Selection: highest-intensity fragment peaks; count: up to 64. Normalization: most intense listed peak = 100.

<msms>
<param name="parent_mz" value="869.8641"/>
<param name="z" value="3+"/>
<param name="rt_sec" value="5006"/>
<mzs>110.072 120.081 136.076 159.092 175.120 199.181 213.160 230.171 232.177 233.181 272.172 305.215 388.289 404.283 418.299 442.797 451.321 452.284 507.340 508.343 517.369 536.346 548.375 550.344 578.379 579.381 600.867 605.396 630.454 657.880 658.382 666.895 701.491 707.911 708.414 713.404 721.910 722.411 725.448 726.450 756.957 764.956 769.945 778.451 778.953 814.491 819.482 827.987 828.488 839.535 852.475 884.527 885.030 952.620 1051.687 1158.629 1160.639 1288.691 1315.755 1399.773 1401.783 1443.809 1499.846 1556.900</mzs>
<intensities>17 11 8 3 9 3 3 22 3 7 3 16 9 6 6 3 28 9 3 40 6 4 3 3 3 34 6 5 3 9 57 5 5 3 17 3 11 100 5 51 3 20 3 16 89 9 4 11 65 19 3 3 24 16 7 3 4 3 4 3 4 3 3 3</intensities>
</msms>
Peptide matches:
1) (tmtpro)-FK(tmtpro)SQTDQLVLIFAGK(tmtpro), 0.99
Modifications: a TMTpro tag on the N-terminus, a TMTpro tag on K2 and a TMTpro tag on K15 | Precursor mass error: +3.3 ppm | Order not shown by the fragments: S3-Q4
Interpreted peaks:
* 120.081 = imm(F)
* 213.160 = int(LV)
* 305.215 = tag ion
* 442.797 = b2++
* 451.321 = y1
* 452.284 = b1
* 508.343 = y2
* 550.344 = b4++
* 579.381 = y3
* 600.867 = b5++
* 658.382 = b6++
* 713.404 = b7-H2O++
* 722.411 = b7++
* 726.450 = y4
* 769.945 = b8-H2O++
* 778.953 = b8++
* 819.482 = b9-H2O++
* 828.488 = b9++
* 839.535 = y5
* 885.030 = b10++
* 952.620 = y6
* 1051.687 = y7
* 1315.755 = b6
* 1443.809 = b7
* 1556.900 = b8

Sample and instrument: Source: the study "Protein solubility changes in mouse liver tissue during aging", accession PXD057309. The origin of the sample is Mus musculus. Sample conditions: run type: fraction series; material: liver; fraction: 22. Cleavage enzyme: trypsin. Instrument: Orbitrap Exploris 480; fragmentation: HCD.